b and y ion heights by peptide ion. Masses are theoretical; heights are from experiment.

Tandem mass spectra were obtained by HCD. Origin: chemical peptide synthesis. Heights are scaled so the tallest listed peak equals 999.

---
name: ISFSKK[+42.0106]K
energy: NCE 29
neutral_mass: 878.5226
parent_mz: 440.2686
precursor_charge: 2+
mzs: [147.113,201.123,266.676,317.218,340.211,383.727,445.313,532.345,679.414,733.424,766.446]
intensities: [40,220,20,250,400,789,110,440,559,20,999]
annotation: ["y1","b2","y4^2","y2","y5^2","y6^2","y3","y4","y5","b6","y6"]

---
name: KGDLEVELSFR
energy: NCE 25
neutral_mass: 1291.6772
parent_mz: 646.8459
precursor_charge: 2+
mzs: [175.119,186.124,301.151,322.187,409.219,522.303,543.277,642.346,651.346,750.414,771.388,879.457,884.472,971.504,992.541,1107.568,1118.573,1164.589]
intensities: [210,140,470,70,220,370,300,250,490,689,230,659,130,50,440,280,70,999]
annotation: ["y1","b2","b3","y2","y3","y4","b5","b6","y5","y6","b7","y7","b8","b9","y8","y9","b10","y10"]

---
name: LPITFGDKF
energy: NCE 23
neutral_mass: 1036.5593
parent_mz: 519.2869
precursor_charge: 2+
mzs: [166.086,211.144,294.181,324.228,414.219,425.276,436.747,462.745,466.230,572.344,613.298,714.346,744.393,827.430,872.488,924.483]
intensities: [90,200,40,90,50,50,30,999,70,30,110,250,70,220,60,160]
annotation: ["y1","b2","y2","b3","y7^2","b4","b8^2","y8^2","y4","b5","y5","y6","b7","y7","b8","y8"]

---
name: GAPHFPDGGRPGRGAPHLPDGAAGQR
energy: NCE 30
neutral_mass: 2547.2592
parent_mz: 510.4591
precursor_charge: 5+
mzs: [129.066,175.119,216.122,226.119,303.178,360.199,363.178,386.191,431.236,434.887,442.733,487.255,502.273,509.924,510.246,511.262,555.610,559.295,593.305,609.654,647.997,651.826,663.998,674.322,680.337,683.005,706.684,722.326,729.370,730.363,771.374,775.057,832.911]
intensities: [60,70,50,20,40,340,80,999,509,30,60,30,100,50,380,220,619,639,300,70,50,230,70,579,150,100,50,80,50,10,509,10,130]
annotation: ["b2","y1","y4^2","b3","y2","y3","b4","y8^2","y4","b13^3","y9^2","y15^3","y5","b16^3","b5","y10^2","b17^3","y6","b18^3","y19^3","y20^3","b13^2","b20^3","y7","b14^2","b21^3","b22^3","b7","y22^3","b23^3","y8","y23^3","b17^2"]

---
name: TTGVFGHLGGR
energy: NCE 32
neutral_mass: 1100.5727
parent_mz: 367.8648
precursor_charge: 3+
mzs: [203.103,232.140,270.156,289.162,298.667,372.201,402.246,421.735,450.246,500.770,539.305,596.326,743.395,842.463,899.485]
intensities: [190,40,689,749,360,569,999,80,170,20,300,879,789,20,10]
annotation: ["b2","y2","y5^2","y3","y6^2","y7^2","y4","y8^2","y9^2","y10^2","y5","y6","y7","y8","y9"]

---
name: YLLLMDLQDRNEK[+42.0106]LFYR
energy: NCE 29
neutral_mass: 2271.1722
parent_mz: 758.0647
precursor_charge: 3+
mzs: [175.119,277.155,390.239,485.251,503.323,584.317,598.335,641.831,705.860,762.402,768.440,819.915,885.436,941.978,990.533,998.520,1055.062]
intensities: [40,490,180,10,10,100,10,30,40,250,30,240,689,609,20,999,90]
annotation: ["y1","b2","b3","y3","b4","y8^2","y4","y9^2","y10^2","y11^2","y5","y12^2","y13^2","y14^2","b8","y15^2","y16^2"]

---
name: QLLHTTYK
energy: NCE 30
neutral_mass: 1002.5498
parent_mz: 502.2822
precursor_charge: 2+
mzs: [147.113,242.150,310.176,325.169,355.234,381.711,411.224,438.253,492.293,512.271,649.330,694.388,762.414,857.452,875.499]
intensities: [629,220,360,450,100,260,290,60,20,739,709,50,999,100,160]
annotation: ["y1","b2","y2","y5^2","b3","y6^2","y3","y7^2","b4","y4","y5","b6","y6","b7","y7"]

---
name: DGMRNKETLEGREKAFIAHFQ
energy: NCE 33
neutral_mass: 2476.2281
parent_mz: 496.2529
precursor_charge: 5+
mzs: [147.076,173.056,294.145,308.166,349.175,351.671,381.700,416.193,431.204,435.235,466.716,478.249,502.241,515.944,523.258,548.942,549.626,572.621,574.240,587.780,592.641,615.325,621.644,635.339,652.349,659.339,683.018,702.335,716.870,728.704,762.393,773.412]
intensities: [999,70,390,60,50,30,20,220,140,150,100,70,430,50,50,80,150,140,90,50,60,230,100,60,70,60,90,70,90,90,130,60]
annotation: ["y1","b2","y2","y5^2","b9^3","b6^2","y6^2","b7^2","y3","y11^3","b8^2","y12^3","y4","y13^3","b9^2","b14^3","y14^3","b15^3","b5","b10^2","y15^3","y5","b16^3","y16^3","y11^2","b17^3","b18^3","b6","y12^2","b19^3","y6","y13^2"]

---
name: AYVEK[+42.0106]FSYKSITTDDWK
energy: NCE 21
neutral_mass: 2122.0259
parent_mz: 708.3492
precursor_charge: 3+
mzs: [147.113,235.108,333.192,334.176,579.795,623.311,633.324,664.294,672.328,679.853,730.377,745.862,765.341,830.914,895.436,895.928,944.970,965.457,1245.615]
intensities: [20,370,100,100,20,60,60,50,60,20,20,130,360,180,549,619,999,50,60]
annotation: ["y1","b2","y2","b3","b9^2","b10^2","b5","y5","y11^2","b11^2","b12^2","y12^2","y6","y13^2","y14^2","b15^2","y15^2","y8","b10"]

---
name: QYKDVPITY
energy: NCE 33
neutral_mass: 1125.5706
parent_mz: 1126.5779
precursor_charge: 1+
mzs: [283.129,292.129,493.266,535.251,592.334,634.320,835.456]
intensities: [295,170,431,590,91,999,102]
annotation: ["y2","b2","y4","b4","y5","b5","y7"]

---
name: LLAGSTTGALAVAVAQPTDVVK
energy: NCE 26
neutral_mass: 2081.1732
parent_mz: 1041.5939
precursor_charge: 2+
mzs: [147.113,227.175,246.181,298.213,345.250,355.234,442.266,460.277,543.314,644.361,658.377,701.383,772.420,786.436,857.473,885.504,928.510,956.541,1027.578,1055.609,1126.647,1197.684,1225.715,1296.752,1310.768,1381.805,1424.811,1438.826,1539.874,1640.922,1727.954,1784.975,1856.012]
intensities: [30,90,60,30,50,30,50,40,40,50,799,60,250,240,599,200,60,709,999,210,849,869,90,80,509,160,90,410,250,130,30,40,30]
annotation: ["y1","b2","y2","b3","y3","b4","b5","y4","b6","b7","y6","b8","b9","y7","y8","b10","y20^2","y9","y10","b12","y11","y12","b14","b15","y13","y14","b16","y15","y16","y17","y18","y19","y20"]

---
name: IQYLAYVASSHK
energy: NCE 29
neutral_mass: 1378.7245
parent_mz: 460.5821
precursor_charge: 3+
mzs: [147.113,229.622,242.150,265.140,284.172,314.674,371.204,396.206,405.213,431.725,458.236,488.267,518.297,529.273,569.798,589.334,628.341,752.398,791.405,862.442]
intensities: [539,30,210,100,160,70,90,60,130,40,410,40,70,999,100,170,320,50,130,200]
annotation: ["y1","y4^2","b2","y5^2","y2","y6^2","y3","y7^2","b3","y8^2","y4","y9^2","b4","y5","y10^2","b5","y6","b6","y7","y8"]

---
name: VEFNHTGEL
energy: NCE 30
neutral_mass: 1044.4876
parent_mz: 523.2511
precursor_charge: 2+
mzs: [132.102,229.118,457.704,556.273,670.315,728.336,817.384,914.400,946.427]
intensities: [655,769,103,195,126,92,999,379,413]
annotation: ["y1","b2","b8^2","y5","y6","b6","y7","b8","y8"]